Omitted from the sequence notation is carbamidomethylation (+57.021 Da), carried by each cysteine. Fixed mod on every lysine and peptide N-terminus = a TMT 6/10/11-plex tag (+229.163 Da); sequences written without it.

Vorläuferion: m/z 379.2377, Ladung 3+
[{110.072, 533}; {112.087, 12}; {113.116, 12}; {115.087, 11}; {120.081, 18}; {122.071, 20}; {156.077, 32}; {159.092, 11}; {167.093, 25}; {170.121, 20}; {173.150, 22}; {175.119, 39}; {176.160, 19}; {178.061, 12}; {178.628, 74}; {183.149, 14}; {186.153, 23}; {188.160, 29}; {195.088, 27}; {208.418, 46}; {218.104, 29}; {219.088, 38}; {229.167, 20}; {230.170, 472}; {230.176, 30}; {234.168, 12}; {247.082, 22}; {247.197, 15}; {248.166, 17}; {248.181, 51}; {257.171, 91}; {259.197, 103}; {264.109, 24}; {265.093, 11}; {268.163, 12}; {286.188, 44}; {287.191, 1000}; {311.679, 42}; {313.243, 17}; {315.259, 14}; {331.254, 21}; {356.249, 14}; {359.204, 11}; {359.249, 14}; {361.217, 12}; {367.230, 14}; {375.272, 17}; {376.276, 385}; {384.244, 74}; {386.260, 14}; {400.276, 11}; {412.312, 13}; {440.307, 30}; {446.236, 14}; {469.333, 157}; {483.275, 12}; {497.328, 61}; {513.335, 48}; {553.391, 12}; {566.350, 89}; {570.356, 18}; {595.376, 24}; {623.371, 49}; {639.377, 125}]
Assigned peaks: y1+ at 376.276 | y2+ at 513.335 | y2++ at 257.171 | y3+ at 570.356 | y4+ at 639.377 | b1+ at 287.191 | b2+ at 384.244 | b3+ at 497.328 | b4+ at 566.350 | b5+ at 623.371 | y1-NH3+ at 359.249 | y4-NH3++ at 311.679 | a1+ at 259.197 | a2+ at 356.249 | a3+ at 469.333 | a5+ at 595.376 | int(GH-CO) at 167.093 | int(GH) at 195.088 | int(S(-h2o)GH) at 264.109 | Imm-H at 110.072 | intact tag at 230.170
Rank 1: GPLS(-h2o)GHK - strong
Chemical formula: C46[13C]8H88N12[15N]2O12; Matched intensity: 78%; Bond coverage: 6 of 6; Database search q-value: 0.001; Source protein: Elongation factor G, mitochondrial (GFM1, Q96RP9); Position in protein: 597-603; Measured neutral mass: 1134.691 Da; Order not fixed by the main ion series: none

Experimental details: In terms of species, the sample is from Homo sapiens. Recorded for this sample: run type: fraction series; material: cells; fraction: 8. Cleaved with trypsin. Which instrument and fragmentation? Q Exactive HF and HCD.